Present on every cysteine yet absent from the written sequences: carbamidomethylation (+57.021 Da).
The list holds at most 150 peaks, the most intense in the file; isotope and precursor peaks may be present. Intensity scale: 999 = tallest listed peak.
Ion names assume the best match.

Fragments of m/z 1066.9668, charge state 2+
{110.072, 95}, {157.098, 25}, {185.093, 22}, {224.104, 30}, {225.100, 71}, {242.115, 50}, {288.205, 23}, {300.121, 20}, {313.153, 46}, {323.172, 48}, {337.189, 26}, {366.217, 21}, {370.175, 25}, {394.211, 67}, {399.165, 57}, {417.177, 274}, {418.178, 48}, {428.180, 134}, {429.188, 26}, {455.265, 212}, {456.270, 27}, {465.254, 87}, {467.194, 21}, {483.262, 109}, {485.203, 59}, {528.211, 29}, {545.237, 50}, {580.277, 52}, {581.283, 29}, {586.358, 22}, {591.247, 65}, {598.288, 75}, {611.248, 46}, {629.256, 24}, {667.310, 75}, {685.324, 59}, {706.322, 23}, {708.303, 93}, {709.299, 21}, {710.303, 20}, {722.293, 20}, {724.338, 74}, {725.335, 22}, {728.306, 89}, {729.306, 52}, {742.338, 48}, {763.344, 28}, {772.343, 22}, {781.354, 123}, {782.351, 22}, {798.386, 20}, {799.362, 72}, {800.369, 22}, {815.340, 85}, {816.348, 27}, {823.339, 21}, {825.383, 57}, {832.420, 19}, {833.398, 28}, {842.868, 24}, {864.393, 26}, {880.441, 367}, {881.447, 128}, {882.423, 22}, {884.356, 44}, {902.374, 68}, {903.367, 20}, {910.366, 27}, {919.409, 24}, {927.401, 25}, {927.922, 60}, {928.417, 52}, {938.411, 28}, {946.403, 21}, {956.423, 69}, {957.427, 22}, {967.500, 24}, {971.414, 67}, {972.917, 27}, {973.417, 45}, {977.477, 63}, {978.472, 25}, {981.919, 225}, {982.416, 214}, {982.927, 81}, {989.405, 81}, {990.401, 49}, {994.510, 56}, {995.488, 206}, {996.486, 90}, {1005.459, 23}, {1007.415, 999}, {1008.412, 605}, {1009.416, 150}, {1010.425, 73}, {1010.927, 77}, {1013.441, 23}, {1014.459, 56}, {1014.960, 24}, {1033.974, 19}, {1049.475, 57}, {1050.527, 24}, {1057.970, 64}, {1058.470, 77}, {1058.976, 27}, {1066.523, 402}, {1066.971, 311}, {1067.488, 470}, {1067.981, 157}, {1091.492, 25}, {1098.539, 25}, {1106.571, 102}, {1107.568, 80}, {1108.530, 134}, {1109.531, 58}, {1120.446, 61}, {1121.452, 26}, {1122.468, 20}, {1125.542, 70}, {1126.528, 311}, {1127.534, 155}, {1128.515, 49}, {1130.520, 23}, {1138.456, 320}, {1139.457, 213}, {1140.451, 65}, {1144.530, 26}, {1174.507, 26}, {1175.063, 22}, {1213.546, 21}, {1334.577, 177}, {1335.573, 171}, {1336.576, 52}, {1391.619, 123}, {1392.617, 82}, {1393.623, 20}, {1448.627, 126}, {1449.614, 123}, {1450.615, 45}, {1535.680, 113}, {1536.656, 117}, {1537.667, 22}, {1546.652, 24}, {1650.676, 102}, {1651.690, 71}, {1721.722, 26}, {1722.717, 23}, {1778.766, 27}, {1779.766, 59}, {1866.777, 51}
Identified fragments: y(4) at 417.177; y(5) at 545.237; y(6) at 708.303; y(7) at 823.339; y(8) at 910.366; y(9) at 1007.415; y(10) at 1138.456; y(12) at 1334.577; y(13) at 1391.619; y(14) at 1448.627; y(16) at 1650.676; y(17) at 1721.722; y(18) at 1778.766; y(20) 2+ at 981.919; b(6) at 483.262; b(7) at 598.288; b(8) at 685.324; b(9) at 742.338; b(10) at 799.362; b(12) at 995.488; b(13) at 1126.528; b(21) 2+ at 1014.459; y(4)-H2O at 399.165; y(5)-NH3 at 528.211; y(9)-H2O at 989.405; y(10)-H2O at 1120.446; y(20)-H2O 2+ at 972.917; y(20)-NH3 2+ at 973.417; b(4)-H2O at 337.189; b(5)-H2O at 394.211; b(6)-H2O at 465.254; b(7)-H2O at 580.277; b(8)-H2O at 667.310; b(9)-H2O at 724.338; b(10)-H2O at 781.354; b(12)-H2O at 977.477; b(13)-H2O at 1108.530; b(21)-H2O 2+ at 1005.459; a(6) at 455.265; a(13) at 1098.539; precursor-H2O 2+ at 1057.970; precursor 2+ at 1066.971; int(PS-CO) at 157.098; int(PS) at 185.093; int(GPS-H2O) at 224.104; int(HS) at 225.100; int(GPS) at 242.115; int(PSD) at 300.121; int(PSGA) at 313.153; int(PSGAN[Deamidated]) at 428.180; int(PSDYQ) at 591.247; int(PSDYQH) at 728.306; Imm-H at 110.072; y(4) isotope at 418.178; int(PSGAN[Deamidated]) isotope at 429.188; a(6) isotope at 456.270; b(7)-H2O isotope at 581.283; b(9)-H2O isotope at 725.335; int(PSDYQH) isotope at 729.306; b(10)-H2O isotope at 782.351; b(10) isotope at 800.369; b(12)-H2O isotope at 978.472; y(20) 2+ isotope at 982.416; y(9)-H2O isotope at 990.401; b(12) isotope at 996.486; y(9) isotope at 1008.412; y(9) 2nd isotope at 1009.416; y(9) 3rd isotope at 1010.425; b(21) 2+ isotope at 1014.960; precursor-H2O 2+ isotope at 1058.470; precursor-H2O 2+ 2nd isotope at 1058.976; b(13)-H2O isotope at 1109.531; y(10)-H2O isotope at 1121.452; b(13) isotope at 1127.534; y(10) isotope at 1139.457; y(10) 2nd isotope at 1140.451; y(12) isotope at 1335.573; y(12) 2nd isotope at 1336.576; y(13) isotope at 1392.617; y(13) 2nd isotope at 1393.623; y(16) isotope at 1651.690; y(17) isotope at 1722.717
ID: LGPSGAN[Deamidated]SGGPVMPSDYQHSSS
Estimated probability: 0.99
Precursor mass error: +3.5 ppm | Species: Homo sapiens | Measured neutral mass: 2131.919 Da

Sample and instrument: The sample was taken from Homo sapiens. The technique used to fragment the peptides was HCD.